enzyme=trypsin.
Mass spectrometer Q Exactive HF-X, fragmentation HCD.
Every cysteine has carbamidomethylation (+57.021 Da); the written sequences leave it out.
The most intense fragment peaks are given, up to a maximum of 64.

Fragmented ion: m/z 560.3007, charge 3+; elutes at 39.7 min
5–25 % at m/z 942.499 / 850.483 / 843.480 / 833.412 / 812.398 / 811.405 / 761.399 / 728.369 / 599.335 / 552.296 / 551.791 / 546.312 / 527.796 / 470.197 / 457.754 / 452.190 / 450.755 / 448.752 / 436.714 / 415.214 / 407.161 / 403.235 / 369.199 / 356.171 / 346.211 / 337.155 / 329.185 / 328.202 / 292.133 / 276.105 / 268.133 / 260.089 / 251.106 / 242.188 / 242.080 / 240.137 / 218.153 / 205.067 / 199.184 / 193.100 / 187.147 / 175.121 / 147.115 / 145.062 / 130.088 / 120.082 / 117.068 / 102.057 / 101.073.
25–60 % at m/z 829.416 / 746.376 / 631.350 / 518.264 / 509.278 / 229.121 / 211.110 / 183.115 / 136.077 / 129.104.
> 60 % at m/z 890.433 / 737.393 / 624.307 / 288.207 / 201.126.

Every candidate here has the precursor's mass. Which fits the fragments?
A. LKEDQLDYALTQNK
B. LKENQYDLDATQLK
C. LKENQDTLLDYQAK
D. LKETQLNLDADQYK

Answer: C
Matches among the b and y ions: 2 for A, 2 for B, 13 for C and 3 for D.

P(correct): 0.99
Labelled peaks: immonium Q = 101.07; immonium E = 102.06; y1-H2O = 129.10; y1-NH3 = 130.09; immonium Y = 136.08; y1 = 147.12; y2-NH3 = 201.13; y2 = 218.15; b2 = 242.19; int(YQ) = 292.13; y3-H2O = 328.20; y3-NH3 = 329.19; y3 = 346.21; b6-NH3^2+ = 356.17; y6^2+ = 369.20; int(DYQ) = 407.16; b7^2+ = 415.21; y4 = 509.28; y5 = 624.31; b6 = 728.37; y6 = 737.39; b7-H2O = 811.41; b7-NH3 = 812.40; b7 = 829.42; y7 = 850.48; b8 = 942.50
Likely co-fragmented peptide: EVGSDLDDIR (2+), giving y1 = 175.12; b2 = 229.12; y2 = 288.21; y3 = 403.24; y4 = 518.26; y5 = 631.35; y6 = 746.38; y7 = 833.41; y8 = 890.43